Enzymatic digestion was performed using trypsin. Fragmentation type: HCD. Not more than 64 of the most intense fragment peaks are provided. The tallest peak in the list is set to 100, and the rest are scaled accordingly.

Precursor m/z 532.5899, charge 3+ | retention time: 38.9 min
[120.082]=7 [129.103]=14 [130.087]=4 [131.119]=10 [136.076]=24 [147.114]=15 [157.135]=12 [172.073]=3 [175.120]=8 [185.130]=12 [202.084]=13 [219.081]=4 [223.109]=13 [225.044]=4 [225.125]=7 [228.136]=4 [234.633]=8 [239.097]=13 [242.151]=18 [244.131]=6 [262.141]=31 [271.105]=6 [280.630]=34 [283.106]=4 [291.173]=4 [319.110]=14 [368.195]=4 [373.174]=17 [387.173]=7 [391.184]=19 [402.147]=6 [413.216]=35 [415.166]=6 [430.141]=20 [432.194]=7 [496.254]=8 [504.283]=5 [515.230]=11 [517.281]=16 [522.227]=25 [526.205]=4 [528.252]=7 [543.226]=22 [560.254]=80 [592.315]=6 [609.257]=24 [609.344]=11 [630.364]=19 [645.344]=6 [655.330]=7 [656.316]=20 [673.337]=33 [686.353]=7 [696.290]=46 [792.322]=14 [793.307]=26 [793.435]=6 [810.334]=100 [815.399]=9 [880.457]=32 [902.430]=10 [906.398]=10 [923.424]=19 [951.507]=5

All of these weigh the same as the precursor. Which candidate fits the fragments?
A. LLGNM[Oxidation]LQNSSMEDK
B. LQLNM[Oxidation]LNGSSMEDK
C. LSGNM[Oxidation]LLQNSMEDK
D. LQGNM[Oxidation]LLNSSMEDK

D, namely LQGNM[Oxidation]LLNSSMEDK. Matched b and y ions stand at 7 for A, 7 for B, 5 for C and 12 for D.

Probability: 0.99
Interpreted peaks:
- 147.11: y1
- 262.14: y2
- 391.18: y3
- 522.23: y4
- 609.26: y5
- 696.29: y6
- 810.33: y7
- 923.42: y8
- 242.15: b2
- 413.22: b4
- 560.25: b5
- 673.34: b6
- 129.10: y1-H2O
- 130.09: y1-NH3
- 244.13: y2-H2O
- 373.17: y3-H2O
- 792.32: y7-H2O
- 793.31: y7-NH3
- 906.40: y8-NH3
- 225.13: b2-NH3
- 496.25: b5-CH4SO
- 543.23: b5-NH3
- 655.33: b6-H2O
- 656.32: b6-NH3
- 645.34: a6
- 172.07: int. GN
- 202.08: int. NS
- 219.08: int. SM
- 228.14: int. LN
- 319.11: int. GNM[Oxidation]
- 432.19: int. GNM[Oxidation]L